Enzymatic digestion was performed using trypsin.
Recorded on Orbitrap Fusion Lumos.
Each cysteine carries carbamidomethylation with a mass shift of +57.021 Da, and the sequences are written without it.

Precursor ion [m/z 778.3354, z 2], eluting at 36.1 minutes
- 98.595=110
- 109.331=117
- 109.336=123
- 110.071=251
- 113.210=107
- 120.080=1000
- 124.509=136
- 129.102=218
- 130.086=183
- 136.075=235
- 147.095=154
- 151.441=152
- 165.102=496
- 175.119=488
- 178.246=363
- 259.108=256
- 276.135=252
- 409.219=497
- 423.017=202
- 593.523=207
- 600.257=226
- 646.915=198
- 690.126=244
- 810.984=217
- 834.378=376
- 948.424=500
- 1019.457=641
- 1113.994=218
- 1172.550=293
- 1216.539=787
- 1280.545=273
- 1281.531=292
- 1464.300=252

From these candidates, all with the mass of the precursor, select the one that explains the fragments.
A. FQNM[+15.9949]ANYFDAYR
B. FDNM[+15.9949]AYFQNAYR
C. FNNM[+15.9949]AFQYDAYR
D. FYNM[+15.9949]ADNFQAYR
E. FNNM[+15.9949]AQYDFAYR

The answer is A, FQNM[+15.9949]ANYFDAYR. b and y ions matched to peaks: 7 for A, 2 for B, 2 for C, 2 for D and 3 for E.

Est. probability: 99%
Fragment assignments:
| m/z | ion |
|---|---|
| 120.080 | immonium F |
| 136.075 | immonium Y |
| 175.119 | y1 |
| 259.108 | b2-NH3 |
| 276.135 | b2 |
| 409.219 | y3 |
| 834.378 | y6 |
| 948.424 | y7 |
| 1019.457 | y8 |
| 1216.539 | y10-CH4SO |
| 1280.545 | y10 |